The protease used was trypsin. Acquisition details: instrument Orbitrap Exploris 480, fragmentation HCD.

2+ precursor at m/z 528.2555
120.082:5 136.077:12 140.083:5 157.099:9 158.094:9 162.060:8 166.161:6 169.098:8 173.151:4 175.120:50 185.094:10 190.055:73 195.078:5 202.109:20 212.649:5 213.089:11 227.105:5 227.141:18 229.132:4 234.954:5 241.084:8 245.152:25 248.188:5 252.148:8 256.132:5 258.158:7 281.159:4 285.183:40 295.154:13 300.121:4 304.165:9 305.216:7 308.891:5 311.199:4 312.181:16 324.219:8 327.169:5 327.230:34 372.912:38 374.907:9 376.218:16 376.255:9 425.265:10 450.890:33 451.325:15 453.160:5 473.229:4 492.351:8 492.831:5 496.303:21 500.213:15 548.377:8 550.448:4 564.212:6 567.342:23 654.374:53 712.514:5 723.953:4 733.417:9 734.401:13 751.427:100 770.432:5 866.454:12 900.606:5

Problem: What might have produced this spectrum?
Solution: (ac)-M(ox)DPSAALHR
Confidence: 99%
Also possible: -

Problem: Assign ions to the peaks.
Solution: internal PS-CO = 157.099 | y1-NH3 = 158.094 | a1 = 162.060 | y1 = 175.120 | internal PS = 185.094 | b1 = 190.055 | internal DP = 213.089 | b2-CH4SO = 241.084 | internal PSA = 256.132 | y2-NH3 = 295.154 | internal DPS = 300.121 | y2 = 312.181 | internal PSAA = 327.169 | y7^2+ = 376.218 | y3 = 425.265 | y4 = 496.303 | y5 = 567.342 | y6 = 654.374 | y7-H2O = 733.417 | y7-NH3 = 734.401 | y7 = 751.427 | y8 = 866.454

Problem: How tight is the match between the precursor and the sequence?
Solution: A theoretical m/z of 528.2506 puts the error at +9.3 ppm.

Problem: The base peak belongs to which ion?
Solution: m/z 751.427 represents y7, namely the last 7 residues (PSAALHR), charge 1+.

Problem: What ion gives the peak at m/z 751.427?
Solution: The peak at m/z 751.427 is assigned to y7, which represents the last 7 residues (PSAALHR), charge 1+.

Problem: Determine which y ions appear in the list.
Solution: y1, y2, y3, y4, y5, y6, y7 and y8.